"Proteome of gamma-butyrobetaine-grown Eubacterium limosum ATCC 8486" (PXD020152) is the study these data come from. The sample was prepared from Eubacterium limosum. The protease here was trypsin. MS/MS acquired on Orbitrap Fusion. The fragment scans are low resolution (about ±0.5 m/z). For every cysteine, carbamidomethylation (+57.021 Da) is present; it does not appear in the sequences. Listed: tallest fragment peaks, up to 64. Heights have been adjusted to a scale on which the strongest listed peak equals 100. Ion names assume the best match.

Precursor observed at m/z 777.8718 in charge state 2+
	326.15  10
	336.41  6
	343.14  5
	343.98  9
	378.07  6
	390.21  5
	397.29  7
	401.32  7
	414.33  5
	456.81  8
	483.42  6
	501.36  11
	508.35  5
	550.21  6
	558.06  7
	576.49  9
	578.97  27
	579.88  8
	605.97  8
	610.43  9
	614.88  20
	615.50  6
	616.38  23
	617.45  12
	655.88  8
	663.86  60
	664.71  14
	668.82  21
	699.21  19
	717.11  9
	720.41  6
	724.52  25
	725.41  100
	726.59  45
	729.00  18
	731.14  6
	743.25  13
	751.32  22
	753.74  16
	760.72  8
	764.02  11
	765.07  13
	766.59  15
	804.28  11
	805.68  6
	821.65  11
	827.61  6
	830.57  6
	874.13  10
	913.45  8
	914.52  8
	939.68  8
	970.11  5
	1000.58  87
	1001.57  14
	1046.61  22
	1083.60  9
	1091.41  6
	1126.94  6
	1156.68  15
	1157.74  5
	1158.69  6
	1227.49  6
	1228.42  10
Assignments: 401.32 y(3) +PER; 616.38 y(6) +GSA; 913.45 y(8) +CH; 1000.58 y(9) +S; 1156.68 y(11) +GV; 578.97 y(11)(2+); 1227.49 y(12) +A; 663.86 y(13)(2+) +V; 939.68 b(9); 1083.60 b(11) +GS; 617.45 y(6)+i; 1001.57 y(9)+i; 1157.74 y(11)+i
Best match: IDVAGVSCHGSAPER
Probability: 99%
Other possibilities: n/a
Mods: only the fixed ones
Theoretical neutral mass: 1553.7256 Da
Error: +2.2 ppm
Intensity explained: 30%
Bonds covered: 8 of 14
Measured neutral mass: 1553.729 Da